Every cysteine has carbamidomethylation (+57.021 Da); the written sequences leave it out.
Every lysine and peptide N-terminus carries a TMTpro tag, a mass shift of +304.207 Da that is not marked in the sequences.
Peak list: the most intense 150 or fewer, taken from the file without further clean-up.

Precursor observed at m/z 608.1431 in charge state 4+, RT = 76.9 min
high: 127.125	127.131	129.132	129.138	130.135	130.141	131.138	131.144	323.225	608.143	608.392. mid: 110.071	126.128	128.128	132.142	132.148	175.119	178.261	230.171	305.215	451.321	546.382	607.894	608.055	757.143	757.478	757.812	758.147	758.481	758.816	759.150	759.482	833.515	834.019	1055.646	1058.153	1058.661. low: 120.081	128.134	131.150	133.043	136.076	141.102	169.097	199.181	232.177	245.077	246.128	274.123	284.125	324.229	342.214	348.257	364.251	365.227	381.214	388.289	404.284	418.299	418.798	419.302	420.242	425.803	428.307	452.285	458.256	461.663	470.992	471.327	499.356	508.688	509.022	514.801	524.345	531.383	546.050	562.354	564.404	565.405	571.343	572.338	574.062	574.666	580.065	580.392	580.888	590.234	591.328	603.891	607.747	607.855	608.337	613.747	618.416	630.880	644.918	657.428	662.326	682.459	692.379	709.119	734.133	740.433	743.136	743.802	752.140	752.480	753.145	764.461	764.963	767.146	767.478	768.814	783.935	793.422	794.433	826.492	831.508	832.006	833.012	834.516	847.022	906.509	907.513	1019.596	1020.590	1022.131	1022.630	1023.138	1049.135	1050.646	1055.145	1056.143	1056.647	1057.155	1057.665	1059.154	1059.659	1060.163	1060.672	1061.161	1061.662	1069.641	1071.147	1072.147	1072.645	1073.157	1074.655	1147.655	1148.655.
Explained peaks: 175.119 [y(1)]; 591.328 [y(5)]; 692.379 [y(6)]; 793.422 [y(7)]; 906.509 [y(8)]; 1019.596 [y(9)]; 1147.655 [y(11)]; 847.022 [y(13)++]; 425.803 [b(2)++]; 428.307 [b(3)+++]; 470.992 [b(5)+++]; 508.688 [b(6)+++]; 546.382 [b(7)+++]; 580.065 [b(8)+++]; 613.747 [b(9)+++]; 657.428 [b(10)+++]; 603.891 [precursor-NH3++++]; 608.143 [precursor++++]; 305.215 [cleaved tag]; 126.128 [reporter ion]; 127.125 [reporter ion]; 127.131 [reporter ion]; 128.128 [reporter ion]; 128.134 [reporter ion]; 129.132 [reporter ion]; 129.138 [reporter ion]; 130.135 [reporter ion]; 130.141 [reporter ion]; 131.138 [reporter ion]; 131.144 [reporter ion]; 131.150 [reporter ion]; 132.142 [reporter ion]; 132.148 [reporter ion]; 471.327 [b(5)+++ iso1]; 509.022 [b(6)+++ iso1]; 608.392 [precursor++++ iso1]; 907.513 [y(8) iso1]; 1148.655 [y(11) iso1]
Ranked matches:
- KLKGAILTTMLATR (secure)
Modified residues: only the fixed ones
Molecular formula: C91[13C]21H200N22[15N]6O27S
Calculated monoisotopic mass: 2428.5385 Da
Mass error: +2.0 ppm
Bond coverage: 10 of 13
Precursor neutral mass: 2428.543 Da

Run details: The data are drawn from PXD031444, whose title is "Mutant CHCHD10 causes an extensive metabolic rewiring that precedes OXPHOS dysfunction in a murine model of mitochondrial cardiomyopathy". The sample material stems from Mus musculus. Conditions of this sample: material: heart. enzyme=trypsin. Measured on Orbitrap Fusion Lumos (HCD).